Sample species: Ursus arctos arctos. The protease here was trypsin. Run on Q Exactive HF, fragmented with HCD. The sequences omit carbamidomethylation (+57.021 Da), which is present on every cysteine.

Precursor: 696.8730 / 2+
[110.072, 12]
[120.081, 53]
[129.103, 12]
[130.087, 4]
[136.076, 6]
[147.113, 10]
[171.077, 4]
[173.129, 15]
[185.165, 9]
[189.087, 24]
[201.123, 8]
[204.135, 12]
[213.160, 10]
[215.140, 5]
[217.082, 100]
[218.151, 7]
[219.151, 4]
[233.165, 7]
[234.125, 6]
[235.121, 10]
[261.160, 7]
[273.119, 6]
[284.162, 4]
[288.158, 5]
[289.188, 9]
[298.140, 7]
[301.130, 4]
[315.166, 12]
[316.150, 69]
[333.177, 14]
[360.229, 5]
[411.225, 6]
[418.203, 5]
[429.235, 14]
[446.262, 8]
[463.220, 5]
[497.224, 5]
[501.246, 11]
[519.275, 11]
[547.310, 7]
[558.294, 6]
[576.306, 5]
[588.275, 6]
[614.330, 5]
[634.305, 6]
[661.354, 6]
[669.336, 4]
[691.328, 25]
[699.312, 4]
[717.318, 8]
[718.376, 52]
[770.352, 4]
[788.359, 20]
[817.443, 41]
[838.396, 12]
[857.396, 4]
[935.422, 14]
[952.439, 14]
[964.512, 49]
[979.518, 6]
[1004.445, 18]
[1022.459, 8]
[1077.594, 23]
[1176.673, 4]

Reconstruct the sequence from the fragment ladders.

The precursor ion (m/z 696.8730, charge 2+) has a neutral mass of 1391.731 Da.

With water plus a proton (19.018) as the starting point, the y ladder from the C-terminus reads:
y1 147.113: +128.095 = K
y2 204.135: +57.022 = G
y3 333.177: +129.042 = E
y4 446.262: +113.085 = L/I
y5 547.310: +101.048 = T
y6 661.354: +114.044 = N
y7 718.376: +57.022 = G
y8 817.443: +99.067 = V
y9 964.512: +147.069 = F
y10 1077.594: +113.082 = L/I
y11 1176.673: +99.079 = V
From the last y ion to the intact peptide (MH+): 216.07 = a gap that fits D + T, or E + S (order open)

From the N-terminus, the b series, with one proton (1.007) as its origin:
b2 217.082: +216.075 = a gap that fits D + T, or E + S (order open)
b3 316.150: +99.068 = V
b4 429.235: +113.085 = L/I
b5 576.306: +147.071 = F

From these steps alone: [gap 216.075]VLFVGNTLEGK. Read L as L or I.

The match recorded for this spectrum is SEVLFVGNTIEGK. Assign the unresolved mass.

- SE: calculated 216.075, observed 216.075
Whole peptide: calculated 1391.730 Da, measured 1391.731.

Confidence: 99%
Annotated peaks:
147.113 y1
204.135 y2
333.177 y3
446.262 y4
547.310 y5
661.354 y6
718.376 y7
817.443 y8
964.512 y9
1077.594 y10
1176.673 y11
217.082 b2
316.150 b3
429.235 b4
576.306 b5
129.103 y1-H2O
130.087 y1-NH3
315.166 y3-H2O
298.140 b3-H2O
411.225 b4-H2O
558.294 b5-H2O
189.087 a2
288.158 a3
185.165 internal VL-CO
213.160 internal VL
215.140 internal TI
233.165 internal LF-CO
261.160 internal LF
273.119 internal GNT
360.229 internal VLF
120.081 imm F
Likely interfering peptide: SLYHSEAFSINFGDTEAAK, charge 3, m/z 696.33; its peaks: b2 201.123, y2 218.151, y3 289.188, b4 501.246, y5 519.275, b5 588.275, y6 634.305, y7 691.328, b6 717.318, b7 788.359, y8 838.396, b8 935.422, y9 952.439, b9 1022.459